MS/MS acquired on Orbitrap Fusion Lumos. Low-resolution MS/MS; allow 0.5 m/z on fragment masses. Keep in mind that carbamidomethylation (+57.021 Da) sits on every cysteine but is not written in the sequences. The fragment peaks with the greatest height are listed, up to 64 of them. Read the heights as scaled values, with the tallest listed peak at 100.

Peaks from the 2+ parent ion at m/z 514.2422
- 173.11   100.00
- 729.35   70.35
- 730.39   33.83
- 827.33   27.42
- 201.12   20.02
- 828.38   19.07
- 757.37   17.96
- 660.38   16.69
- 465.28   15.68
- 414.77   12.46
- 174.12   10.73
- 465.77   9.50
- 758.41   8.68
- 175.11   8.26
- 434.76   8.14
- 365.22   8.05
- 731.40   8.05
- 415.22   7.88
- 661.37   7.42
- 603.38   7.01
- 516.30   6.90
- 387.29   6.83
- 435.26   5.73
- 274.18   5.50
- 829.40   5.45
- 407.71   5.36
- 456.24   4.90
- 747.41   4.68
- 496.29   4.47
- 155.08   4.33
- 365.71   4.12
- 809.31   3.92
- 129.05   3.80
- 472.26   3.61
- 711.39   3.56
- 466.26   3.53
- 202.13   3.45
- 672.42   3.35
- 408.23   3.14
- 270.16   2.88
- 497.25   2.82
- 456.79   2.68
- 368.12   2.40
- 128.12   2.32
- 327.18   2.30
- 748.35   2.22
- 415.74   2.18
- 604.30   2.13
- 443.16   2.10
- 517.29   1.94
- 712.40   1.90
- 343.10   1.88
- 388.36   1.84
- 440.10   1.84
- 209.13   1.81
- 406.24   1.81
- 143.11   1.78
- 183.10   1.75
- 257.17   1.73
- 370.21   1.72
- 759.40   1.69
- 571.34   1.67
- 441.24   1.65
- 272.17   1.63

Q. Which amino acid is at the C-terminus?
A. R (arginine).

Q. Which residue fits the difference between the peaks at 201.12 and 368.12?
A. Subtraction gives 167.00, which matches the residue mass of serine (S) with phosphorylation (167.00).

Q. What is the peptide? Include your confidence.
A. TVS(+79.97)GSEIVR, 99%

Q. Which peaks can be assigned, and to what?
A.
173.11: a2
729.35: y7-98
730.39: y7-98 isotope
827.33: y7
201.12: b2
660.38: y6
465.28: precursor-98^2
175.11: y1
365.22: y7-98^2
661.37: y6 isotope
603.38: y5
516.30: y4
387.29: y3
274.18: y2
809.31: y7-18
270.16: b3-98
368.12: b3
327.18: b4-98
604.30: y5 isotope
517.29: y4 isotope
388.36: y3 isotope

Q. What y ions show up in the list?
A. y1, y2, y3, y4, y5, y6 and y7.

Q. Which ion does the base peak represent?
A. The ion a2 gives the peak at m/z 173.11; it corresponds to the first 2 residues (TV), charge 1+, minus CO.